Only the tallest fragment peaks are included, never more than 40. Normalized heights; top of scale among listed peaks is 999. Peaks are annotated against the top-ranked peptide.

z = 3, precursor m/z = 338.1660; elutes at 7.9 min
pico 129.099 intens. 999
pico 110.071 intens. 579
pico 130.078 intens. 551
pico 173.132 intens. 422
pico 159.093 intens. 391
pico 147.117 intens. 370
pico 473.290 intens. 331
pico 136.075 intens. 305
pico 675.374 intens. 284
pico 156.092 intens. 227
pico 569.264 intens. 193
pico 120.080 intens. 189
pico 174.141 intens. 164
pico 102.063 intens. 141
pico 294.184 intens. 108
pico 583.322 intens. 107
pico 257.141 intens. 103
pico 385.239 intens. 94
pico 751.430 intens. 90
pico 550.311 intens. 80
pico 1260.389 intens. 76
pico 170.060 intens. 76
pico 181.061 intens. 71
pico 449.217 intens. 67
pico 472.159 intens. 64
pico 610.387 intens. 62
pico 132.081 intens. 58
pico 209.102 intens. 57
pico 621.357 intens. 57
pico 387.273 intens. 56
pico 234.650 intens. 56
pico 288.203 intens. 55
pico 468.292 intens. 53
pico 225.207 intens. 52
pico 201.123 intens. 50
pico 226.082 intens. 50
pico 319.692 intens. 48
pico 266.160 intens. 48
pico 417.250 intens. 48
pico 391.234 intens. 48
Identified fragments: 468.29 [y(4)] | 234.65 [y(4) 2+] | 583.32 [y(5) +D] | 266.16 [y(2)-H2O] | 226.08 [b(2)-H2O] | 110.07 [imm H] | 159.09 [imm W]
Hits: {"ENWDALHK": "90%"}
Modifications: none
Monoisotopic mass: 1011.4774 Da
Cleavages seen: 2 of 7
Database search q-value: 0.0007
Observed mass: 1011.476 Da
Order not shown by the fragments: E1-W3, A5-K8

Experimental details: The proteins were cleaved with trypsin.